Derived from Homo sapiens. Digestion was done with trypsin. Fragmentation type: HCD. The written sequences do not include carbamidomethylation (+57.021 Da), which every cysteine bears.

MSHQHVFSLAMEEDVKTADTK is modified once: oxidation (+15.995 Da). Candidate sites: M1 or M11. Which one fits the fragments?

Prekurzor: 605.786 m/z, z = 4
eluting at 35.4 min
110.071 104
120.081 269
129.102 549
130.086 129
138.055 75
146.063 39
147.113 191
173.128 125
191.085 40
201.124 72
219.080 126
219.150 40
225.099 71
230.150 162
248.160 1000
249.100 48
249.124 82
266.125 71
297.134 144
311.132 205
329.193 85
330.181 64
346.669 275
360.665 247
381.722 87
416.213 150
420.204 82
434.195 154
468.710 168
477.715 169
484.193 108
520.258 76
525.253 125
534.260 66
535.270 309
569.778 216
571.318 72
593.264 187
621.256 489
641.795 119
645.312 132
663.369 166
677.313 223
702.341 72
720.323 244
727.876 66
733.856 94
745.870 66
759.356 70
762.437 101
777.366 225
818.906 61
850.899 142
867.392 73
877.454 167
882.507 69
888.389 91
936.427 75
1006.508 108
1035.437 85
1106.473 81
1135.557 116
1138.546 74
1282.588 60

ion(s): b6++ at 360.665, b5+ at 621.256 and b6+ at 720.323 | fits: M11 | does not fit: M1. The modified site is M11, giving MSHQHVFSLAM(ox)EEDVKTADTK.

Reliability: 0.99
Peaks accounted for:
m/z 147.113: y1+
m/z 248.160: y2+
m/z 535.270: y5+
m/z 663.369: y6+
m/z 762.437: y7+
m/z 381.722: y7++
m/z 877.454: y8+
m/z 1006.508: y9+
m/z 1135.557: y10+
m/z 1282.588: y11+
m/z 641.795: y11++
m/z 677.313: y12++
m/z 733.856: y13++
m/z 777.366: y14++
m/z 850.899: y15++
m/z 219.080: b2+
m/z 484.193: b4+
m/z 621.256: b5+
m/z 311.132: b5++
m/z 720.323: b6+
m/z 360.665: b6++
m/z 867.392: b7+
m/z 434.195: b7++
m/z 477.715: b8++
m/z 534.260: b9++
m/z 1138.546: b10+
m/z 569.778: b10++
m/z 129.102: y1-H2O+
m/z 130.086: y1-NH3+
m/z 230.150: y2-H2O+
m/z 416.213: y4-H2O+
m/z 645.312: y12-CH4SO++
m/z 818.906: y15-CH4SO++
m/z 936.427: b8-H2O+
m/z 468.710: b8-H2O++
m/z 525.253: b9-H2O++
m/z 191.085: a2+
m/z 593.264: a5+
m/z 173.128: int(SL-CO)
m/z 201.124: int(SL)
m/z 225.099: int(SH)
m/z 266.125: int(HQ)
m/z 110.071: Imm-H
m/z 120.081: Imm-F